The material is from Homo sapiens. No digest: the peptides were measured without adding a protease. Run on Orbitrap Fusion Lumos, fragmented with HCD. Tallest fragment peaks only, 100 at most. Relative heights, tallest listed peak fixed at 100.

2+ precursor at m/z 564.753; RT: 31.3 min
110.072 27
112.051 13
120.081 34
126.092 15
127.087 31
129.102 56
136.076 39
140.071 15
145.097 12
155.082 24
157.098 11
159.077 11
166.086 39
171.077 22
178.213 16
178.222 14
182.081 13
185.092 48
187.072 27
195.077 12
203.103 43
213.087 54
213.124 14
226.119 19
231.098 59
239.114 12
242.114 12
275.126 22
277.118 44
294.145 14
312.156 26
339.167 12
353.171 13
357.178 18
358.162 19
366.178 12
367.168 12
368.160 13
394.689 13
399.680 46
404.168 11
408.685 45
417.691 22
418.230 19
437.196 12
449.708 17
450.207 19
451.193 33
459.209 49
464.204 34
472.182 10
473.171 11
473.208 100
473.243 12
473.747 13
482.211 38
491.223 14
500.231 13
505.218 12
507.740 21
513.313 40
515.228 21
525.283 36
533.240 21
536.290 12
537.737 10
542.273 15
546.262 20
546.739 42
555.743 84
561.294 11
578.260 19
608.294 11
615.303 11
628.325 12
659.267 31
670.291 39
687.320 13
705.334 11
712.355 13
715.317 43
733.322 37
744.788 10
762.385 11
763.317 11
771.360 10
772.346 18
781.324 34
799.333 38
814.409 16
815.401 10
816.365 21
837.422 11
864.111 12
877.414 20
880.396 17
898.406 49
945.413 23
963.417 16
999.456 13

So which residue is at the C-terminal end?
F = phenylalanine.

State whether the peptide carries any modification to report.
No modifications to list.

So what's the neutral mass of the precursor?
Using (m/z − 1.00728) × 2, the mass is 1127.491 Da.

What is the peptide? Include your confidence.
ETVEHHTEF
Estimated probability: 99%
Other candidates: -

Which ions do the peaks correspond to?
166.09 (y1), 533.24 (y4), 670.29 (y5), 799.33 (y6), 898.41 (y7), 449.71 (y7^2), 999.46 (y8), 500.23 (y8^2), 231.10 (b2), 459.21 (b4), 733.32 (b6), 367.17 (b6^2), 417.69 (b7^2), 963.42 (b8), 482.21 (b8^2), 277.12 (y2-H2O), 515.23 (y4-H2O), 781.32 (y6-H2O), 880.40 (y7-H2O), 491.22 (y8-H2O^2), 213.09 (b2-H2O), 312.16 (b3-H2O), 578.26 (b5-H2O), 715.32 (b6-H2O), 358.16 (b6-H2O^2), 816.37 (b7-H2O), 408.69 (b7-H2O^2), 945.41 (b8-H2O), 473.21 (b8-H2O^2), 203.10 (a2), 705.33 (a6), 555.74 (p-H2O^2), 239.11 (HT internal), 275.13 (HH internal), 366.18 (VEH internal), 368.16 (HTE internal), 404.17 (EHH internal), 505.22 (EHHT internal), 110.07 (imm. H), 120.08 (imm. F), 450.21 (y7^2 13C)

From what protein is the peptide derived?
Peroxisomal targeting signal 2 receptor (PEX7, O00628), residues 280 to 288.

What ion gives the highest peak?
m/z 473.208: b8-H2O^2, the first 8 residues (ETVEHHTE), charge 2+ after loss of water.

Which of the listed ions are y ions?
y1, y4, y5, y6, y7 and y8.

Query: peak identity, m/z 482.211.
Assignment for m/z 482.211: b8^2, i.e. the first 8 residues (ETVEHHTE), charge 2+.